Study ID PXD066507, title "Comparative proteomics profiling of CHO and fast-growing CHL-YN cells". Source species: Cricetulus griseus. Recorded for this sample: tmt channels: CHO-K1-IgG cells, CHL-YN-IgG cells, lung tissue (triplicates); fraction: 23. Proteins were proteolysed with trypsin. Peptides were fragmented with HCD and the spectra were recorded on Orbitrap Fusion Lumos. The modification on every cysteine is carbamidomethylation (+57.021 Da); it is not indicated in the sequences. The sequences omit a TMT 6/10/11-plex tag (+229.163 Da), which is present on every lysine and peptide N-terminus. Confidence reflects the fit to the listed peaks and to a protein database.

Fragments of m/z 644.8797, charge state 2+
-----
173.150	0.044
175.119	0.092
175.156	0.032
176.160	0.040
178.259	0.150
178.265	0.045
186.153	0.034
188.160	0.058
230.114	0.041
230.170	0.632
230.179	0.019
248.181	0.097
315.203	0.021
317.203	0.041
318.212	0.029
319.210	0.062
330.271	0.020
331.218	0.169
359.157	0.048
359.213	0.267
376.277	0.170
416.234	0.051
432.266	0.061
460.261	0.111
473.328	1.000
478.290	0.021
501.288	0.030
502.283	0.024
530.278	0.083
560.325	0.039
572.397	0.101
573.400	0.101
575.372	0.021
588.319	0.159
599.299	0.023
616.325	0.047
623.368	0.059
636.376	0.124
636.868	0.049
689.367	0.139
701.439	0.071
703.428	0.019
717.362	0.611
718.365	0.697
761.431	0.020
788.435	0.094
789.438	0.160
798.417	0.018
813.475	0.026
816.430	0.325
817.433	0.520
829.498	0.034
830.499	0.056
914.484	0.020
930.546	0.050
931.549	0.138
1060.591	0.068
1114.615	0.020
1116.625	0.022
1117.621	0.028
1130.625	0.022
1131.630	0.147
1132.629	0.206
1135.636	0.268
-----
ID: ETQEVPK
ID confidence: very high
Molecular formula: C51[13C]8H99N11[15N]2O18 | Mass error: +0.6 ppm | Share of listed intensity explained: 52% | Bond coverage: 6 of 6 | Neutral mass: 1287.745 Da | Residues whose order the peaks leave open: none
Matched peaks:
m/z 376.277: y_1
m/z 473.328: y_2
m/z 572.397: y_3
m/z 701.439: y_4
m/z 829.498: y_5
m/z 930.546: y_6
m/z 359.213: b_1
m/z 460.261: b_2
m/z 588.319: b_3
m/z 717.362: b_4
m/z 816.430: b_5
m/z 798.417: b_5-H2O
m/z 331.218: a_1
m/z 432.266: a_2
m/z 560.325: a_3
m/z 689.367: a_4
m/z 788.435: a_5
m/z 230.114: internal-TQ
m/z 359.157: internal-TQE
m/z 230.170: tag ion